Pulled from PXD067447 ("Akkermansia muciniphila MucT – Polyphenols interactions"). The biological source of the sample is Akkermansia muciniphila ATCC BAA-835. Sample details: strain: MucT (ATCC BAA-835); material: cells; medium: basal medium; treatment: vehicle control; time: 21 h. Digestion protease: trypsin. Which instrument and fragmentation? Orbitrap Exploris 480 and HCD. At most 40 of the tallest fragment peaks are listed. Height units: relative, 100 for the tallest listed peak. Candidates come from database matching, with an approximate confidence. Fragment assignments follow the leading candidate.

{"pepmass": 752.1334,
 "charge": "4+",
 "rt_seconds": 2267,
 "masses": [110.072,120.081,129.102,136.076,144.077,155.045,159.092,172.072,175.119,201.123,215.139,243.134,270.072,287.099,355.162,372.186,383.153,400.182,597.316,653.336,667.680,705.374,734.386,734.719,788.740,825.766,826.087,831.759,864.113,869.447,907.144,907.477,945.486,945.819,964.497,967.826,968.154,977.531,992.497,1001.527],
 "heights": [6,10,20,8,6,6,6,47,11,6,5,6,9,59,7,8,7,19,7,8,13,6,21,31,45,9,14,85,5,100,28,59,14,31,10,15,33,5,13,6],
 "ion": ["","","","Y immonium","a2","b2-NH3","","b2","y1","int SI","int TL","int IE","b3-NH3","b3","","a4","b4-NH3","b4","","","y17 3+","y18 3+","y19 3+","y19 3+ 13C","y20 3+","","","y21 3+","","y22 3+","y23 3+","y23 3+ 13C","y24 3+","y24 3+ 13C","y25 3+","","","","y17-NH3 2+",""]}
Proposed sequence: NGDIIEYSIPDRTLNVCLSEEEIARR (prob. 0.90)
Backbone bonds with an ion: 10 of 25
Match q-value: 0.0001
Source protein: Dihydroxy-acid dehydratase (ilvD, B2UR52)
Order not shown by the fragments: P10-R25